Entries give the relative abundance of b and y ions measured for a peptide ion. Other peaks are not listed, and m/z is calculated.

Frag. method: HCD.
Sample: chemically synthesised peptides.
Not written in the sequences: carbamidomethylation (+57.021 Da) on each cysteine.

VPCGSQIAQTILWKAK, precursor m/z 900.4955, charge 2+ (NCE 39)
    [147.11,771] (y1)
    [197.13,718] (b2)
    [218.15,1000] (y2)
    [346.24,908] (y3)
    [357.16,415] (b3)
    [532.32,974] (y4)
    [629.27,480] (b6)
    [645.41,548] (y5)
    [742.36,418] (b7)
    [758.49,220] (y6)
    [813.39,433] (b8)
    [850.96,193] (y15 2+)
    [859.54,206] (y7)
    [987.60,192] (y8)
    [1042.50,245] (b10)
    [1058.64,643] (y9)
    [1171.72,187] (y10)
    [1603.86,236] (y14)

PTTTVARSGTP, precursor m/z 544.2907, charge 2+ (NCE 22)
    [116.07,486] (y1)
    [199.11,443] (b2)
    [217.12,58] (y2)
    [300.16,132] (b3)
    [401.20,220] (b4)
    [436.24,42] (b9 2+)
    [486.76,1000] (b10 2+)
    [495.76,54] (y10 2+)
    [500.27,130] (b5)
    [517.27,72] (y5)
    [571.31,28] (b6)
    [588.31,328] (y6)
    [687.38,583] (y7)
    [727.41,30] (b7)
    [788.43,278] (y8)
    [871.46,74] (b9)
    [889.47,628] (y9)
    [972.51,534] (b10)
    [990.52,189] (y10)

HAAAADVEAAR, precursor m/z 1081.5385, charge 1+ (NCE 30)
    [175.12,136] (y1)
    [209.10,53] (b2)
    [246.16,51] (y2)
    [280.14,87] (b3)
    [317.19,312] (y3)
    [351.18,69] (b4)
    [422.21,85] (b5)
    [446.24,58] (y4)
    [537.24,157] (b6)
    [545.30,1000] (y5)
    [636.31,167] (b7)
    [660.33,54] (y6)
    [765.35,157] (b8)
    [836.39,211] (b9)
    [873.44,75] (y9)
    [907.43,221] (b10)

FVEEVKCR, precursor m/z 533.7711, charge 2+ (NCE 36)
    [175.12,94] (y1)
    [247.14,192] (b2)
    [281.66,28] (y4 2+)
    [335.15,111] (y2)
    [346.18,7] (y5 2+)
    [376.19,43] (b3)
    [410.70,91] (y6 2+)
    [460.24,103] (y7 2+)
    [463.24,205] (y3)
    [505.23,24] (b4)
    [562.31,273] (y4)
    [691.36,351] (y5)
    [820.40,1000] (y6)
    [919.47,126] (y7)

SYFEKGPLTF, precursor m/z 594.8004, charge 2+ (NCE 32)
    [166.09,1000] (y1)
    [251.10,548] (b2)
    [267.13,638] (y2)
    [398.17,129] (b3)
    [477.27,175] (y4)
    [527.21,60] (b4)
    [534.29,131] (y5)
    [662.39,418] (y6)
    [712.33,134] (b6)
    [791.43,326] (y7)
    [809.38,28] (b7)
    [922.47,161] (b8)
    [938.50,804] (y8)
    [1023.51,72] (b9)

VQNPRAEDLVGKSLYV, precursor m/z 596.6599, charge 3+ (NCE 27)
    [118.09,132] (y1)
    [228.13,489] (b2)
    [281.15,125] (y2)
    [298.17,6] (b5 2+)
    [333.69,4] (b6 2+)
    [333.69,4] (y6 2+)
    [342.18,95] (b3)
    [383.23,32] (y7 2+)
    [394.23,6] (y3)
    [398.21,12] (b7 2+)
    [439.77,8] (y8 2+)
    [455.72,88] (b8 2+)
    [481.27,17] (y4)
    [497.28,4] (y9 2+)
    [512.26,88] (b9 2+)
    [561.80,22] (b10 2+)
    [561.81,22] (y10 2+)
    [595.33,6] (b5)
    [597.32,47] (y11 2+)
    [609.36,22] (y5)
    [654.36,17] (b12 2+)
    [666.38,359] (y6)
    [675.37,11] (y12 2+)
    [697.87,38] (b13 2+)
    [723.90,376] (y13 2+)
    [754.41,90] (b14 2+)
    [765.45,157] (y7)
    [780.92,1000] (y14 2+)
    [795.41,26] (b7)
    [835.95,93] (b15 2+)
    [844.95,185] (y15 2+)
    [878.53,24] (y8)
    [910.44,117] (b8)
    [993.56,11] (y9)
    [1023.52,144] (b9)
    [1122.59,48] (b10)
    [1122.60,48] (y10)
    [1179.61,15] (b11)

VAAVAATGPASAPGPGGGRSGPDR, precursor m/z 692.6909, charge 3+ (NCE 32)
    [171.11,327] (b2)
    [175.12,229] (y1)
    [242.15,708] (b3)
    [341.22,158] (b4)
    [412.26,118] (b5)
    [444.22,22] (y4)
    [483.29,43] (b6)
    [506.75,20] (y11 2+)
    [531.25,32] (y5)
    [555.28,233] (y12 2+)
    [584.34,22] (b7)
    [590.79,94] (y13 2+)
    [634.31,85] (y14 2+)
    [669.83,61] (y15 2+)
    [718.36,861] (y16 2+)
    [746.87,952] (y17 2+)
    [797.39,939] (y18 2+)
    [832.91,904] (y19 2+)
    [868.43,1000] (y20 2+)
    [917.96,176] (y21 2+)
    [953.48,269] (y22 2+)
    [1109.54,39] (y12)

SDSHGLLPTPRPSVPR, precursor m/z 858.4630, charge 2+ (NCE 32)
    [175.12,49] (y1)
    [272.17,61] (y2)
    [371.24,9] (y3)
    [427.16,26] (b4)
    [458.27,6] (y4)
    [484.18,89] (b5)
    [503.79,12] (y9 2+)
    [555.32,64] (y5)
    [560.34,18] (y10 2+)
    [597.26,160] (b6)
    [616.88,9] (y11 2+)
    [645.39,29] (y12 2+)
    [710.35,116] (b7)
    [713.92,56] (y13 2+)
    [757.43,1000] (y14 2+)
    [771.41,6] (b15 2+)
    [808.48,26] (y7)
    [908.45,10] (b9)
    [1005.50,10] (b10)
    [1006.58,82] (y9)
    [1119.66,13] (y10)
    [1161.60,21] (b11)
    [1258.65,6] (b12)
    [1444.75,26] (b14)
    [1541.81,15] (b15)

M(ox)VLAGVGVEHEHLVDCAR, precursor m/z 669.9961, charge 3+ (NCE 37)
    [175.12,356] (y1)
    [246.16,46] (y2)
    [247.11,1000] (b2)
    [360.20,874] (b3)
    [406.19,928] (y3)
    [435.72,100] (y7 2+)
    [488.25,39] (b5)
    [500.24,48] (y8 2+)
    [521.21,394] (y4)
    [568.77,443] (y9 2+)
    [569.78,109] (b11 2+)
    [620.28,556] (y5)
    [633.29,200] (y10 2+)
    [682.82,110] (y11 2+)
    [711.33,693] (y12 2+)
    [733.37,599] (y6)
    [760.87,163] (y13 2+)
    [789.38,599] (y14 2+)
    [824.90,735] (y15 2+)
    [870.43,994] (y7)
    [881.44,422] (y16 2+)
    [917.43,38] (b17 2+)
    [930.97,40] (y17 2+)
    [999.47,616] (y8)
    [1136.53,511] (y9)
    [1138.56,84] (b11)
    [1265.57,387] (y10)
    [1364.64,41] (y11)
    [1421.66,211] (y12)
    [1520.73,38] (y13)

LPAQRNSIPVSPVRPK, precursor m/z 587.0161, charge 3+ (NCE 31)
    [147.11,184] (y1)
    [211.14,81] (b2)
    [244.17,204] (y2)
    [282.18,23] (b3)
    [298.70,87] (y5 2+)
    [342.21,115] (y6 2+)
    [384.21,454] (b7 2+)
    [440.27,598] (y8 2+)
    [489.28,40] (b9 2+)
    [538.81,45] (b10 2+)
    [596.39,389] (y5)
    [683.42,731] (y6)
    [739.43,108] (y13 2+)
    [767.42,410] (b7)
    [774.95,186] (y14 2+)
    [782.49,213] (y7)
    [823.48,177] (y15 2+)
    [879.54,1000] (y8)
    [1076.62,29] (b10)

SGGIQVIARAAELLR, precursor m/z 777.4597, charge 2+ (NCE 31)
    [175.12,1000] (y1)
    [202.08,57] (b3)
    [288.20,424] (y2)
    [315.17,126] (b4)
    [401.29,377] (y3)
    [443.22,114] (b5)
    [477.28,17] (b10 2+)
    [506.82,22] (y9 2+)
    [530.33,32] (y4)
    [542.29,139] (b6)
    [577.32,122] (b12 2+)
    [601.37,42] (y5)
    [620.38,40] (y11 2+)
    [633.86,75] (b13 2+)
    [655.38,49] (b7)
    [672.40,146] (y6)
    [705.43,31] (y13 2+)
    [726.41,26] (b8)
    [882.52,208] (b9)
    [899.54,19] (y8)
    [953.55,19] (b10)
    [1024.59,23] (b11)
    [1111.69,18] (y10)
    [1153.63,236] (b12)
    [1266.72,77] (b13)
    [1379.80,245] (b14)

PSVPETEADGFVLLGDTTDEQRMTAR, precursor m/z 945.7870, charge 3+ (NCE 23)
    [175.12,33] (y1)
    [185.09,130] (b2)
    [284.16,190] (b3)
    [803.90,32] (y14 2+)
    [853.43,44] (y15 2+)
    [891.45,28] (y7)
    [926.41,35] (b9)
    [955.48,122] (y17 2+)
    [1006.47,42] (y8)
    [1048.51,70] (y19 2+)
    [1107.52,22] (y9)
    [1113.03,31] (y20 2+)
    [1163.55,115] (y21 2+)
    [1228.07,40] (y22 2+)
    [1276.60,1000] (y23 2+)
    [1326.13,42] (y24 2+)
    [1369.65,43] (y25 2+)

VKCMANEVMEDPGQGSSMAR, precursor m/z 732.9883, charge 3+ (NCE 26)
    [175.12,34] (y1)
    [388.20,29] (b3)
    [417.19,51] (b7 2+)
    [445.71,1000] (y9 2+)
    [464.23,38] (y4)
    [466.72,86] (b8 2+)
    [503.22,182] (y10 2+)
    [519.24,50] (b4)
    [551.26,90] (y5)
    [590.28,48] (b5)
    [608.28,489] (y6)
    [654.28,149] (b11 2+)
    [736.34,165] (y7)
    [793.36,185] (y8)
    [833.36,178] (b7)
    [890.41,715] (y9)
    [932.43,251] (b8)
    [1005.44,200] (y10)
    [1063.47,100] (b9)
    [1134.48,124] (y11)
    [1192.52,39] (b10)
    [1265.52,136] (y12)
    [1307.54,276] (b11)